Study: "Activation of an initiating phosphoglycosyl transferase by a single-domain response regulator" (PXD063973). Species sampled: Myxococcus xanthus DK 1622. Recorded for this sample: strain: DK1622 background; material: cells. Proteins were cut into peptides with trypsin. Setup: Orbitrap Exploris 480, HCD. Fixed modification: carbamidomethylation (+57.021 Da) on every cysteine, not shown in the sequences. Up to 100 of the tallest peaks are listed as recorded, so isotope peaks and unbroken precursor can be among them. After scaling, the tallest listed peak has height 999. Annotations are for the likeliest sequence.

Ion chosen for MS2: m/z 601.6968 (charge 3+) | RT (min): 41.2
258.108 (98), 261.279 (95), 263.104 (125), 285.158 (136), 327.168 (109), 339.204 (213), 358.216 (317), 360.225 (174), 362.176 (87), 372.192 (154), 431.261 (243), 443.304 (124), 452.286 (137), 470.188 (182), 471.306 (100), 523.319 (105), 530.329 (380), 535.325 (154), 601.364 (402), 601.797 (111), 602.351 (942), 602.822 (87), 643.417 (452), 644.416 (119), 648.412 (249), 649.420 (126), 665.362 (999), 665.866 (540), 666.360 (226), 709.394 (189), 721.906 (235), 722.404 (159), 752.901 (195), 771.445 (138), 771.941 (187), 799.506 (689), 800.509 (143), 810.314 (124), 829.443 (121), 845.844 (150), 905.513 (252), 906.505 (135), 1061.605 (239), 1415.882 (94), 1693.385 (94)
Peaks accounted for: [(360.225, "y3 +NVK"), (431.261, "y4 +A"), (530.329, "y5 +V"), (643.417, "y6 +L"), (799.506, "y8 +GV"), (535.325, "b5"), (648.412, "b6 +I"), (905.513, "b9 +AGE"), (1061.605, "b11 +VG"), (258.108, "AGE internal"), (285.158, "VAN internal"), (339.204, "PQL internal"), (452.286, "PQLI internal"), (644.416, "y6 iso1"), (649.420, "b6 iso1"), (800.509, "y8 iso1")]
Rank 1: PVPQLIAGEVGVLVANVK (99%)
Calculated monoisotopic mass: 1802.0666 Da; Mass error: +1.1 ppm; From protein: Elongation factor 4 (lepA, Q1D6M1); Residues: 250-267; Order not fixed by the main ion series: P1-L5, A7-E9, N16-K18